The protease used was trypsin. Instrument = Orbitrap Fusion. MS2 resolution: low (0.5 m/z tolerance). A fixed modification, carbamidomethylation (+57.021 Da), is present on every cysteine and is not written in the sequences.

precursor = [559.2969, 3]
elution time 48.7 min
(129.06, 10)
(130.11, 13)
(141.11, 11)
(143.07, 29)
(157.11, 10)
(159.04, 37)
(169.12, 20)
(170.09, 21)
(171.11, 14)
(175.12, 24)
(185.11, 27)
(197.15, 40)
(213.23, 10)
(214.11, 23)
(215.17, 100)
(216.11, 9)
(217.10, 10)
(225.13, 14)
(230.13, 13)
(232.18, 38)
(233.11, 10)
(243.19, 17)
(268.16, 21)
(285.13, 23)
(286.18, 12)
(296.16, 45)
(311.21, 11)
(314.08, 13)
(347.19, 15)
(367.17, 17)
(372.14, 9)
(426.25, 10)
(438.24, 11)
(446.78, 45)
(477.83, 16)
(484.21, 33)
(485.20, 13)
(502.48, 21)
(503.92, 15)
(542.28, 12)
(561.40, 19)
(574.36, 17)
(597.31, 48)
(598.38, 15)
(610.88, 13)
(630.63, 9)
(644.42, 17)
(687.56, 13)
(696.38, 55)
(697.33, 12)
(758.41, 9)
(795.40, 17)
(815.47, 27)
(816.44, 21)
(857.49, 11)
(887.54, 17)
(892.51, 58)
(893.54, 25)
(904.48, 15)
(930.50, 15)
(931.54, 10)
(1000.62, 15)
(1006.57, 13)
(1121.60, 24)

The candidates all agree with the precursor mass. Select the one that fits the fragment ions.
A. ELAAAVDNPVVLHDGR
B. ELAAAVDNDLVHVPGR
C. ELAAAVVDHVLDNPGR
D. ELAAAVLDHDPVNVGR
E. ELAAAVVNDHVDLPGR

Result: A, ELAAAVDNPVVLHDGR.

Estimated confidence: secure
Fragment matches: a_2 = 215.17 | y_8 = 892.51 | y_6 = 696.38 | y_5 = 597.31 | y_8++ = 446.78 | b_3-H2O = 296.16 | y_2 = 232.18 | y_4 = 484.21 | y_8 M+1 = 893.54 | y_1 = 175.12 | y_10 = 1121.60 | y_2-H2O = 214.11 | y_10++ = 561.40 | b_4-H2O = 367.17 | y_7 = 795.40 | b_2 = 243.19 | y_9++ = 503.92 | y_5 M+1 = 598.38 | y_3 = 347.19 | b_2-H2O = 225.13 | y_4 M+1 = 485.20 | y_9 = 1006.57 | y_11++ = 610.88 | y_6 M+1 = 697.33 | y_1-H2O = 157.11